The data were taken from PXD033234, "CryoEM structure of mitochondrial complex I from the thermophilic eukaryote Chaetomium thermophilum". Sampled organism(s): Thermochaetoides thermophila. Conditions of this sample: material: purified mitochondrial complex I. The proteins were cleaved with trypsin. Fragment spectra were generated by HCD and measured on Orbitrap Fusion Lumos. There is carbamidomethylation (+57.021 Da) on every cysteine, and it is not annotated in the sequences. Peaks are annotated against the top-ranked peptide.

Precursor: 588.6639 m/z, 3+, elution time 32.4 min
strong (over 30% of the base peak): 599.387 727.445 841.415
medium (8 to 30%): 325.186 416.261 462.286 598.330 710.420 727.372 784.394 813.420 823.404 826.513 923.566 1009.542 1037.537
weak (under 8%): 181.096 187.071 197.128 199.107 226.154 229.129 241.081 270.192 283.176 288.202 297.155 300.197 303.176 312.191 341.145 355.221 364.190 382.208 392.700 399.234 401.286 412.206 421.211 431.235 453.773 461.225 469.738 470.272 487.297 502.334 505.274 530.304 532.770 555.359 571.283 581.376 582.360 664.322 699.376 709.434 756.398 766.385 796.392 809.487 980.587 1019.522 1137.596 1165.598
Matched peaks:
  288.20 y2
  401.29 y3
  502.33 y4
  599.39 y5
  300.20 y5++
  727.45 y6
  826.51 y7
  923.57 y8
  462.29 y8++
  980.59 y9
  270.19 b2
  399.23 b3
  470.27 b4
  598.33 b5
  727.37 b6
  364.19 b6++
  784.39 b7
  392.70 b7++
  841.42 b8
  421.21 b8++
  469.74 b9++
  1037.54 b10
  1165.60 b11
  581.38 y5-H2O
  582.36 y5-NH3
  709.43 y6-H2O
  710.42 y6-NH3
  355.22 y6-H2O++
  809.49 y7-NH3
  453.77 y8-NH3++
  382.21 b3-NH3
  766.39 b7-H2O
  823.40 b8-H2O
  412.21 b8-H2O++
  461.23 b9-NH3++
  1019.52 b10-H2O
  699.38 a6
  756.40 a7
  813.42 a8
  1009.54 a10
  1137.60 a11
  181.10 int PT-H2O
  187.07 int EG
  197.13 int PV
  199.11 int PT
  312.19 int PTL
  325.19 int PVQ
  341.15 int EGGP
Hits:
  RLEAQEGGPVQPTLIR | 0.99
PTMs: none
Calculated monoisotopic mass: 1762.9690 Da
Precursor mass error: +0.5 ppm
Share of listed intensity explained: 89%
From protein: Holocytochrome c-type synthase (CTHT_0046440, G0S9M6)
Protein positions: 211-226
Neutral mass: 1762.970 Da
Order taken from the database: R1-L2, I15-R16